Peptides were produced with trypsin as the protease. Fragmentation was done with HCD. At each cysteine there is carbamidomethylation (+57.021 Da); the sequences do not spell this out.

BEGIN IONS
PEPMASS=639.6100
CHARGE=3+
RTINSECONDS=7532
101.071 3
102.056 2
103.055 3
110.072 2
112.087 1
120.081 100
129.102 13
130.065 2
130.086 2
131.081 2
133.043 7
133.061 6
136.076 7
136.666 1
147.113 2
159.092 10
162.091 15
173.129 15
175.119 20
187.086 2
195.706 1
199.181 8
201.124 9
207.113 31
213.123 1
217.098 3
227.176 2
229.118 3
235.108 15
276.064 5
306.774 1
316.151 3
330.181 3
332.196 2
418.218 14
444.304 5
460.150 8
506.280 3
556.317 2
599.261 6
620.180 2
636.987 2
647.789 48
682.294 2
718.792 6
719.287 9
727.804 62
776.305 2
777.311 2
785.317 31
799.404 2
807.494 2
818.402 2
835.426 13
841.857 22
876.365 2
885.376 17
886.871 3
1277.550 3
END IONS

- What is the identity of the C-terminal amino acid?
  That is arginine (R).

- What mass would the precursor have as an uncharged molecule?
  (m/z − 1.00728) × 3 = 1915.808 Da.

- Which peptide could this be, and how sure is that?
  1) FSLDCPSCDMMELRR | 99%

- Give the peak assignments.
  120.08 -> immonium F, 727.80 -> y11^2, 647.79 -> y10^2, 785.32 -> y12^2, 207.11 -> a2, 841.86 -> y13^2, 175.12 -> y1, 885.38 -> y14^2, 173.13 -> SL-CO internal, 235.11 -> b2, 418.22 -> y6^2, 835.43 -> y6, 201.12 -> SL internal, 719.29 -> y11-NH3^2, 460.15 -> DCPS internal, 133.04 -> immonium C(cam), 599.26 -> y9^2, 718.79 -> y11-H2O^2, 444.30 -> y3, 276.06 -> DC internal, 229.12 -> LD internal, 217.10 -> b2-H2O, 330.18 -> b3-H2O, 1277.55 -> y10-NH3, 316.15 -> SLD internal, 818.40 -> y6-NH3, 776.31 -> y12-H2O^2, 102.06 -> immonium E, 876.37 -> y14-H2O^2, 556.32 -> y4-NH3, 112.09 -> immonium R-NH3

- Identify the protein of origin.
  Cell division cycle and apoptosis regulator protein 1 (CCAR1, Q8IX12), residues 369 to 383.